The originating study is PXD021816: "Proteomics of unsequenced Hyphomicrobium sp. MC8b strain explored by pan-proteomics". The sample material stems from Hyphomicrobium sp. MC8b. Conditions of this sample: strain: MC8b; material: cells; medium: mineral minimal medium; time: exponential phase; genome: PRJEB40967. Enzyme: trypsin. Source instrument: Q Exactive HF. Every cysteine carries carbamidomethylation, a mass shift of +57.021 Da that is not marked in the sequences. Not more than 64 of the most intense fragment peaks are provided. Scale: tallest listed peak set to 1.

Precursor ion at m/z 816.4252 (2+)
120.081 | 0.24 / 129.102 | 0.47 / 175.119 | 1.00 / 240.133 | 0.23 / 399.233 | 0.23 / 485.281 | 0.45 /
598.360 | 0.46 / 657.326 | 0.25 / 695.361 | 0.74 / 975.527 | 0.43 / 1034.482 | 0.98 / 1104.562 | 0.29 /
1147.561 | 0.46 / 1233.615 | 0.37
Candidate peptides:
* IEREETFELPAAAR 99%
Chemical formula: C71H114N20O24 | Theoretical neutral mass: 1630.8315 Da | Explained intensity: 93% | Bond coverage: 7 of 13 | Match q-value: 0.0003 | Observed mass: 1630.836 Da | Residues whose order the peaks leave open: I1-E2, T6-E8, P10-A13
Peak annotations: 175.119 y1, 1034.482 b8, 695.361 y12++, 598.360 y6, 1147.561 b9, 485.281 y5, 975.527 y9, 1233.615 y11, 1104.562 y10, 657.326 b5, 120.081 imm F, 399.233 b3, 240.133 PAA internal